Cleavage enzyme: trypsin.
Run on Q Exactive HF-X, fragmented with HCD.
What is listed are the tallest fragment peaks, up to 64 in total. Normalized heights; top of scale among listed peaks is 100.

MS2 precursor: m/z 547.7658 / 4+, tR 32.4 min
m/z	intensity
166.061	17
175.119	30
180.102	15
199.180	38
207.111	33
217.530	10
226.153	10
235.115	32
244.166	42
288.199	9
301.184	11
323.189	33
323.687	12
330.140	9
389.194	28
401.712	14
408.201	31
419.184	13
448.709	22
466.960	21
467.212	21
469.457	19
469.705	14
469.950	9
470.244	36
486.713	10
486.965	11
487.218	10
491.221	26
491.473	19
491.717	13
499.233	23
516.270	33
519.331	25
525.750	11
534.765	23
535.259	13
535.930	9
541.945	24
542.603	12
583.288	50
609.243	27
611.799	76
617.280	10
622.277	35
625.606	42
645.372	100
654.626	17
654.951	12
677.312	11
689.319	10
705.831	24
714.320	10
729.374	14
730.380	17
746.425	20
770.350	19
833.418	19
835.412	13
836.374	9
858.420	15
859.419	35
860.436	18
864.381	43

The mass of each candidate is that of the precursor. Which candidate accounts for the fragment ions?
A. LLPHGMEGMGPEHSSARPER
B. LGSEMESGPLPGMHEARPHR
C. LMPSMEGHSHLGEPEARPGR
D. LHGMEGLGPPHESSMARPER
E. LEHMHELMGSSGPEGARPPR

Choose A, LLPHGMEGMGPEHSSARPER. Matched b and y ions stand at 14 for A, 1 for B, 1 for C, 1 for D and 1 for E.

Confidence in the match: 99%
Peak annotations:
* 175.119 = y1
* 199.180 = a2
* 389.194 = y10³⁺
* 401.712 = y7²⁺
* 408.201 = y11³⁺
* 466.960 = y17⁴⁺
* 467.212 = y17⁴⁺ M+1
* 470.244 = y8²⁺
* 491.221 = y18⁴⁺
* 491.473 = y18⁴⁺ M+1
* 534.765 = y9²⁺
* 583.288 = y10²⁺
* 609.243 = int PHGMEG
* 611.799 = y11²⁺
* 622.277 = y17³⁺
* 654.626 = y18³⁺
* 705.831 = y13²⁺
* 770.350 = y14²⁺
* 835.412 = b8
* 864.381 = y16²⁺